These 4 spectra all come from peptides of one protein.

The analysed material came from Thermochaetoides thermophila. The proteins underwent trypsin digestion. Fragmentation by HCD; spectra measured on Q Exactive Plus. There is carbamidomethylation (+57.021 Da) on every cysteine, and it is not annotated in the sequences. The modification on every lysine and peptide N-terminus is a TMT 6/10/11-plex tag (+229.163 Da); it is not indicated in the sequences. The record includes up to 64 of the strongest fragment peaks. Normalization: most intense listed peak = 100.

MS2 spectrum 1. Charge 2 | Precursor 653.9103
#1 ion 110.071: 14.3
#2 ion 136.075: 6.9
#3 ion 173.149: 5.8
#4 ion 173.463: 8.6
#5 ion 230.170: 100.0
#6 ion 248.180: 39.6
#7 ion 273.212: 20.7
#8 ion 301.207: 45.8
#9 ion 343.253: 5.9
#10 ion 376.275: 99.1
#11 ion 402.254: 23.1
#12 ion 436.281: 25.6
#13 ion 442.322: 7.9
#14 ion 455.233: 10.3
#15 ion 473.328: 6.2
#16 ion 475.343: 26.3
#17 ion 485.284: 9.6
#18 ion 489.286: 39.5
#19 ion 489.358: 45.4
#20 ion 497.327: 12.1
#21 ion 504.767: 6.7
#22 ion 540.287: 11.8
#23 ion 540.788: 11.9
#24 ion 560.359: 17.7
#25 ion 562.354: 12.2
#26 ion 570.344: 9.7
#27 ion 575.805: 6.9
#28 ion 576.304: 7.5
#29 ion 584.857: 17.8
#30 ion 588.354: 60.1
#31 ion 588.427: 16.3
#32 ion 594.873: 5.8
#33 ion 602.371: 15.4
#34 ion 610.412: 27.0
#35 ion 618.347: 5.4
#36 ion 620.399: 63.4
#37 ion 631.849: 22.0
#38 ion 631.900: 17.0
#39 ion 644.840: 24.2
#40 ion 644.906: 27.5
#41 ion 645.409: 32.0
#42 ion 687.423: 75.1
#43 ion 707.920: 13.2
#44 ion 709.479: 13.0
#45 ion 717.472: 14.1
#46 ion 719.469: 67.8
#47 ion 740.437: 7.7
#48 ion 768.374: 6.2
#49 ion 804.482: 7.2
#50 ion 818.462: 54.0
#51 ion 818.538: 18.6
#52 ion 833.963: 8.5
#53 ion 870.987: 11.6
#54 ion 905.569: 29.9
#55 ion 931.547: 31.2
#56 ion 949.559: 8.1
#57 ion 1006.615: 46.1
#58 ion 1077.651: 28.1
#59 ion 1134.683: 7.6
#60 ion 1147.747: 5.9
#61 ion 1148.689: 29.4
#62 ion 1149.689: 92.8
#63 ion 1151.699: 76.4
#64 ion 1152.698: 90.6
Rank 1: ATSVVMLK (high)
Assignments: 376.275 is y1 +K, 489.358 is y2 +L, 620.399 is y3 +M, 719.469 is y4 +V, 818.538 is y5 +V, 905.569 is y6 +S, 1006.615 is y7 +T, 301.207 is b1 +A, 402.254 is b2 +T, 489.286 is b3 +S, 588.354 is b4 +V, 687.423 is b5 +V, 818.462 is b6 +M, 931.547 is b7 +L, 570.344 is b4-H2O, 273.212 is a1, 560.359 is a4, 644.906 is prec-H2O^2+, 230.170 is tag ion, 645.409 is prec-H2O^2+ isotope

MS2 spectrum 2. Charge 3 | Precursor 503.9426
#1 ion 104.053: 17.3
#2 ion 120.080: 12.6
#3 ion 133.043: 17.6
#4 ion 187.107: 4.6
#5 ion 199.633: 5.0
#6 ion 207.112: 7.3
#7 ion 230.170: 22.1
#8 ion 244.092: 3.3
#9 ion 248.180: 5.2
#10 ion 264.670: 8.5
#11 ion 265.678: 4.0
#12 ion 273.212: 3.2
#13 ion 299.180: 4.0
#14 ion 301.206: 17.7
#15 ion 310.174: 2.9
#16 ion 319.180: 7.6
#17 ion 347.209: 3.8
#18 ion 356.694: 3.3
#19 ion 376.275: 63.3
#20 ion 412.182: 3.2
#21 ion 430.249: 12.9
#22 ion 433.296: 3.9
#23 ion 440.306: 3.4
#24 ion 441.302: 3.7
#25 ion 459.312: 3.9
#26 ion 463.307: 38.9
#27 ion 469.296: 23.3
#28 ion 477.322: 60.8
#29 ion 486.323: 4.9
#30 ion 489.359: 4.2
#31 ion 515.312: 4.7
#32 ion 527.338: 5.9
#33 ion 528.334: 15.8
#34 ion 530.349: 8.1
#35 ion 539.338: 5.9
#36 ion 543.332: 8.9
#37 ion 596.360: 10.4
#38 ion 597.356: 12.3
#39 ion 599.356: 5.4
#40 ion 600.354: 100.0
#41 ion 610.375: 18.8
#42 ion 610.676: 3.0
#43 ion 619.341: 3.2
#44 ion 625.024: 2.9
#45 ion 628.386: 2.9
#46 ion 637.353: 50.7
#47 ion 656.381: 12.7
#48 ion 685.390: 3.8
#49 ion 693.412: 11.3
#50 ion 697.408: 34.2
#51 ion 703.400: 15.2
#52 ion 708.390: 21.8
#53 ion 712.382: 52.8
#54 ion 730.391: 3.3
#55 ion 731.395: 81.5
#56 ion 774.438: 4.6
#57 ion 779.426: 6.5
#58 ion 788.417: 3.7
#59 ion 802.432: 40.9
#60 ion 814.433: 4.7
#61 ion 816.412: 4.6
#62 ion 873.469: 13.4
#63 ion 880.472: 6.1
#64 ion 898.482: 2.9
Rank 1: AELGMAACTK (high)
Assignments: 376.275 is y1 +K, 477.322 is y2 +T, 637.353 is y3 +C, 319.180 is y3^2+, 708.390 is y4 +A, 779.426 is y5 +A, 301.206 is b1 +A, 430.249 is b2 +E, 543.332 is b3 +L, 600.354 is b4 +G, 731.395 is b5 +M, 802.432 is b6 +A, 873.469 is b7 +A, 459.312 is y2-H2O, 619.341 is y3-H2O, 310.174 is y3-H2O^2+, 273.212 is a1, 703.400 is a5, 774.438 is a6, 104.053 is imm(M), 133.043 is imm(C(cam)), 230.170 is tag ion

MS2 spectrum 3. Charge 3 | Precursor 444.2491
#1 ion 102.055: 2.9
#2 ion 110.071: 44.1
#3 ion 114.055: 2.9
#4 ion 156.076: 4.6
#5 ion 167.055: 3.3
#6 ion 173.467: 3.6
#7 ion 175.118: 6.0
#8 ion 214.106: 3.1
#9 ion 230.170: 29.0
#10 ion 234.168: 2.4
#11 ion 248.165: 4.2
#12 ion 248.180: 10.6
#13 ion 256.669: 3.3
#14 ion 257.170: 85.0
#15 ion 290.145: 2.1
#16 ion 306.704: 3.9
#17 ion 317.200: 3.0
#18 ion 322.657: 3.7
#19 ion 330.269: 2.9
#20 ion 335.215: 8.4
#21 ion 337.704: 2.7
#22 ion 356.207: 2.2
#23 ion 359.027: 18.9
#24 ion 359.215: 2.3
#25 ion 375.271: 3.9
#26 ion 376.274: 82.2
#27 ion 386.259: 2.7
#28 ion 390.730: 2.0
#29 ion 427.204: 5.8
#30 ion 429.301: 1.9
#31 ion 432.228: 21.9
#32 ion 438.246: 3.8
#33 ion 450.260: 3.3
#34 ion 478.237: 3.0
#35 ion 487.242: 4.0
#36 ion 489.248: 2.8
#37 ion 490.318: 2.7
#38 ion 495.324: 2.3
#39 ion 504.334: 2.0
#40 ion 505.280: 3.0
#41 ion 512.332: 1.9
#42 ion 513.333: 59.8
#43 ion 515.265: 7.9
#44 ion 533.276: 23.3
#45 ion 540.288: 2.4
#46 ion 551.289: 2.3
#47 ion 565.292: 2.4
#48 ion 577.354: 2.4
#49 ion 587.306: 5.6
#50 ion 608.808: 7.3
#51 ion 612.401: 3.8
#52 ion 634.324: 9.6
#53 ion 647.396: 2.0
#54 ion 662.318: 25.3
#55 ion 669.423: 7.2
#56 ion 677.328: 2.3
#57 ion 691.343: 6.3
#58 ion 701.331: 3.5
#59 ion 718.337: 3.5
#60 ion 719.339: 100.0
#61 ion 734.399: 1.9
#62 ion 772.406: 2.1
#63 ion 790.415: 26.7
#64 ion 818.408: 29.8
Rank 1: SDTEGVHK (high)
Assignments: 376.274 is y1 +K, 513.333 is y2 +H, 257.170 is y2^2+, 612.401 is y3 +V, 306.704 is y3^2+, 669.423 is y4 +G, 335.215 is y4^2+, 450.260 is y6^2+ +TE, 317.200 is b1 +S, 432.228 is b2 +D, 533.276 is b3 +T, 662.318 is b4 +E, 719.339 is b5 +G, 818.408 is b6 +V, 478.237 is b7^2+ +H, 495.324 is y2-H2O, 390.730 is y5-H2O^2+, 515.265 is b3-H2O, 701.331 is b5-H2O, 505.280 is a3, 634.324 is a4, 691.343 is a5, 790.415 is a6, 438.246 is prec-H2O^3+, 102.055 is imm(E), 110.071 is imm(H), 230.170 is tag ion

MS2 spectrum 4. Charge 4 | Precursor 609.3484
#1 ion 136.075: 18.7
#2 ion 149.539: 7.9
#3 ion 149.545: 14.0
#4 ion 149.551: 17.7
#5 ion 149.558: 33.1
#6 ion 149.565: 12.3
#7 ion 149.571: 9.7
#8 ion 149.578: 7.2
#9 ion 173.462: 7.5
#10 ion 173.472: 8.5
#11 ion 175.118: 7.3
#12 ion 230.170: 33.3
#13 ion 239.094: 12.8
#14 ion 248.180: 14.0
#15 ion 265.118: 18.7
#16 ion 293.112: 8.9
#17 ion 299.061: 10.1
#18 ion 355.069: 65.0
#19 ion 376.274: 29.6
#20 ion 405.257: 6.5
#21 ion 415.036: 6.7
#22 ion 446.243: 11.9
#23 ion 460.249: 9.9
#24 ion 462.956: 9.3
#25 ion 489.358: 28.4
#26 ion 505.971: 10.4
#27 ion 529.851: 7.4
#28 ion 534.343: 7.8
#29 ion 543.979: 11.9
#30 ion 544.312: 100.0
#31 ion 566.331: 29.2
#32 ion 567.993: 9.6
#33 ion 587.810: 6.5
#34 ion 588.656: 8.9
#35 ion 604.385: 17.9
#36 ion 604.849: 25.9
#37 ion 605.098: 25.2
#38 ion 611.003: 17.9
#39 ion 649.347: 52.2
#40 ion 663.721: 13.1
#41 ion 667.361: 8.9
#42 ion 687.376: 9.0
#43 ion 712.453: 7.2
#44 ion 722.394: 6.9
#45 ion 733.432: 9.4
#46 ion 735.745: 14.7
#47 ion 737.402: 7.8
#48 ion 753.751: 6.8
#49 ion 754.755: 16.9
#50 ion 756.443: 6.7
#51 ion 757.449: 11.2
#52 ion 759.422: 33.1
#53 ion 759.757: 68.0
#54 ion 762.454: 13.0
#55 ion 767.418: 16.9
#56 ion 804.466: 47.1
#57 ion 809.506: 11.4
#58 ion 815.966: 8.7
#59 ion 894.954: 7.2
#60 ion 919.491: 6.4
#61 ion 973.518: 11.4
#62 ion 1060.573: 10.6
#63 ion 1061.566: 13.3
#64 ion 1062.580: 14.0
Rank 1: TDKKPEEDAEDLK (high)
Assignments: 376.274 is y1 +K, 489.358 is y2 +L, 604.385 is y3 +D, 733.432 is y4 +E, 804.466 is y5 +A, 919.491 is y6 +D, 460.249 is y6^2+, 663.721 is y11^3+, 446.243 is b2 +TD, 462.956 is b6^3+, 505.971 is b7^3+ +E, 815.966 is b8^2+ +D, 544.312 is b8^3+, 567.993 is b9^3+ +A, 611.003 is b10^3+ +E, 973.518 is b11^2+ +D, 649.347 is b11^3+, 604.849 is prec-H2O^4+, 605.098 is prec-NH3^4+, 230.170 is tag ion

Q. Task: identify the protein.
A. H/ACA ribonucleoprotein complex subunit 2 (CTHT_0063460, G0SEE5, Chaetomium thermophilum).

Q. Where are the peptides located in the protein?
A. SDTEGVHK (46-53), AELGMAACTK (198-207), ATSVVMLK (209-216), TDKKPEEDAEDLK (228-240).

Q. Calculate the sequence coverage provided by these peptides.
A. Of the 287 residues in the protein, the peptides cover 39, or 14%.